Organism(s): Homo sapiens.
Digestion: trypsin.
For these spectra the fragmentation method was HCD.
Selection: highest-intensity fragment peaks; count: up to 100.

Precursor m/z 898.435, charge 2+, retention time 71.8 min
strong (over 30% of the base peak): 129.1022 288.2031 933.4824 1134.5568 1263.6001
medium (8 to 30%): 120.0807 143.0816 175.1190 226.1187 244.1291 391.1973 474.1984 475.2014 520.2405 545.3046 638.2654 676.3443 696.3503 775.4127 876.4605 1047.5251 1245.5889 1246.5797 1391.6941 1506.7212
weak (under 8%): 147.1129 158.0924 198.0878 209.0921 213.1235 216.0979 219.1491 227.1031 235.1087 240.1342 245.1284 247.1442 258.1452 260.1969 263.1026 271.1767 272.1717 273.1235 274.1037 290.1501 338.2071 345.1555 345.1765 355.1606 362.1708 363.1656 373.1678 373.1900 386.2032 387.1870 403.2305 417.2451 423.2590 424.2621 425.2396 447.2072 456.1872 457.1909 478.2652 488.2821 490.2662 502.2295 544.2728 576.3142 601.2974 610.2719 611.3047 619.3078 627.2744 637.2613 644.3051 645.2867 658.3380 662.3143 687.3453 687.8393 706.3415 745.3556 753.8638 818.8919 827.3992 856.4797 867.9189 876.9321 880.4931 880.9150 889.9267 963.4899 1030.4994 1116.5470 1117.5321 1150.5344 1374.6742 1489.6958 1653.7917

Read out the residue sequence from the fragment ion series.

Neutral precursor mass: 1794.855 Da, from m/z 898.435 at charge 2+.

For the y series, read from the C-terminus and start from water plus a proton (19.018):
y1 175.1190: +156.1012 = R
y2 288.2031: +113.0841 = L/I
y3 417.2451: +129.0420 = E
y4 488.2821: +71.0370 = A
y5 545.3046: +57.0225 = G
y6 676.3443: +131.0397 = M
y7 775.4127: +99.0684 = V
y8 876.4605: +101.0478 = T
y9 933.4824: +57.0219 = G
y10 1047.5251: +114.0427 = N
y11 1134.5568: +87.0317 = S
y12 1263.6001: +129.0433 = E
y13 1391.6941: +128.0940 = K
y14 1506.7212: +115.0271 = D
y15 1653.7917: +147.0705 = F
Delta mass, final y ion to intact peptide (MH+): 142.07 = possibly A + A

b ladder from the N-terminus, baseline proton = 1.007:
b(n) 143.0816: +142.0743 = possibly A + A
b(n) 290.1501: +147.0685 = F
b(n) 662.3143: +372.1642 = possibly W + W

These singly charged ions give only part of the sequence: [gap 142.0743]FDKESNGTVMGAELR. Any L could be I.

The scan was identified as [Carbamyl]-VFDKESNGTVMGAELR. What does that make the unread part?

[Carbamyl]-V weighs 142.074, for the gap of 142.0743.
Whole peptide: calculated 1794.857 Da, measured 1794.855.

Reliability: 99%
Fragment assignments:
- 288.20: y2
- 1263.60: y12
- 1134.56: y11
- 933.48: y9
- 676.34: y6
- 175.12: y1
- 1047.53: y10
- 244.13: int. DK
- 545.30: y5
- 120.08: F immonium
- 775.41: y7
- 1506.72: y14
- 143.08: b1
- 876.46: y8
- 1391.69: y13
- 696.35: y13(2+)
- 520.24: int. FDKE
- 1246.58: y12-NH3
- 1245.59: y12-H2O
- 391.20: int. FDK
- 827.40: y15(2+)
- 271.18: y2-NH3
- 1117.53: y11-NH3
- 662.31: b5
- 417.25: y3
- 290.15: b2
- 753.86: y14(2+)
- 502.23: b9-H2O(2+)
- 240.13: int. KE-H2O
- 1116.55: y11-H2O
- 658.34: y6-H2O
- 645.29: b5-NH3
- 644.31: b5-H2O
- 263.10: int. FD
- 158.09: y1-NH3
- 818.89: y15-NH3(2+)
- 488.28: y4
- 889.93: parent-NH3(2+)
- 1030.50: y10-NH3
- 1489.70: y14-NH3
- 235.11: int. FD-CO
- 1374.67: y13-NH3
- 745.36: y14-NH3(2+)
- 345.18: int. KES
- 687.84: y13-NH3(2+)
- 258.15: int. KE
- 687.35: y13-H2O(2+)
- 1653.79: y15